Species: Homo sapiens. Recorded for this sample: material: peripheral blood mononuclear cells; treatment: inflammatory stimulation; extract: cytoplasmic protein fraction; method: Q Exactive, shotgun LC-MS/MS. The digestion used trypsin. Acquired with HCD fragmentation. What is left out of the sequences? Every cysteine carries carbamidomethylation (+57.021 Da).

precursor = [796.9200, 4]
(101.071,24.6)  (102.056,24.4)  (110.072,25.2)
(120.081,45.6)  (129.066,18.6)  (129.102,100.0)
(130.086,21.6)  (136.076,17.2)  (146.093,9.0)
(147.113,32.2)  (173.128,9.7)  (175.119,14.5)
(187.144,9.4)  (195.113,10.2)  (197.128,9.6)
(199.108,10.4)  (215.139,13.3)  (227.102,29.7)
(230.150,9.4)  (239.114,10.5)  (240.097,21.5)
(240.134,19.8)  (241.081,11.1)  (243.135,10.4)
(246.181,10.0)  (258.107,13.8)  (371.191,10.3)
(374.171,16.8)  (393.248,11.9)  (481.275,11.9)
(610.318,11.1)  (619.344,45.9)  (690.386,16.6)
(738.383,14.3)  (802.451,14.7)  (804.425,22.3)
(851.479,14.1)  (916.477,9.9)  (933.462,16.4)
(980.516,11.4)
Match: QQKLEQLELEKQKLQEEQENAPEFVK picked at isotope +1
Posterior probability: 85%
Mods: none; Molecular formula: C139H227N37O48; Theoretical neutral mass: 3182.6459 Da; Cleavages seen: 7 of 25; Species: Homo sapiens; Order not shown by the fragments: Q1-Q18, P22-E23
Annotation:
147.113  y(1)
246.181  y(2)
393.248  y(3)
197.128  y(3)^2
619.344  y(5)
690.386  y(6)
804.425  y(7)
933.462  y(8)
129.102  y(1)-H2O
130.086  y(1)-NH3
239.114  b(2)-H2O
240.097  b(2)-NH3
481.275  b(4)-NH3
610.318  b(5)-NH3
738.383  b(6)-NH3
101.071  a(1)
199.108  PE-CO internal
215.139  LE-CO internal
227.102  PE internal
243.135  LE internal
258.107  EQ internal
371.191  LEQ internal
374.171  PEF internal
102.056  immonium E
120.081  immonium F